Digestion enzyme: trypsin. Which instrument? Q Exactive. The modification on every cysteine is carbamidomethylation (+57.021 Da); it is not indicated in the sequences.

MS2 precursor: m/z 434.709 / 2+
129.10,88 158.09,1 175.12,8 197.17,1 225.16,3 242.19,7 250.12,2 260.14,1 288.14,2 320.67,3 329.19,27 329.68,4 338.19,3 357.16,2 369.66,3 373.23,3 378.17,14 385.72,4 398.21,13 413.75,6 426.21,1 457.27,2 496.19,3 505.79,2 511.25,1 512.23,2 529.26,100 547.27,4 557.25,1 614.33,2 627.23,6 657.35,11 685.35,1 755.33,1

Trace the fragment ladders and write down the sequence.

The precursor ion (m/z 434.709, charge 2+) has a neutral mass of 867.403 Da.

From a start of water plus a proton (19.018), the y ions read from the C-terminal end:
y1 175.12: +156.10 = R
y3 329.19: +154.07 = possibly G + P (order not shown)
y4 496.19: +167.00 = S(+79.97)
y5 627.23: +131.04 = M
y6 755.33: +128.10 = K
MH+ exceeds the last y ion by 113.08, corresponding to L/I

b series, read from the N-terminus, beginning at a proton (1.007):
b2 242.19: +241.18 = possibly K + L/I (order not shown)
b3 373.23: +131.04 = M

From these steps alone: LKMS(+79.97)<gap 154.07>R. I and L are not distinguished.

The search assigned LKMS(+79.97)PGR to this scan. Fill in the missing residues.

154.07 = PG (calculated 154.074)
Calculated mass 867.404 Da; observed 867.403 Da.

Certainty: near certain
Fragment assignments: [(529.26, "y5-H3PO4"), (329.19, "y3"), (378.17, "y6(2+)"), (398.21, "y4-H3PO4"), (657.35, "y6-H3PO4"), (175.12, "y1"), (242.19, "b2"), (627.23, "y5"), (385.72, "p-H3PO4(2+)"), (496.19, "y4"), (225.16, "b2-NH3"), (369.66, "y6-NH3(2+)"), (373.23, "b3"), (755.33, "y6"), (158.09, "y1-NH3"), (260.14, "int KM")]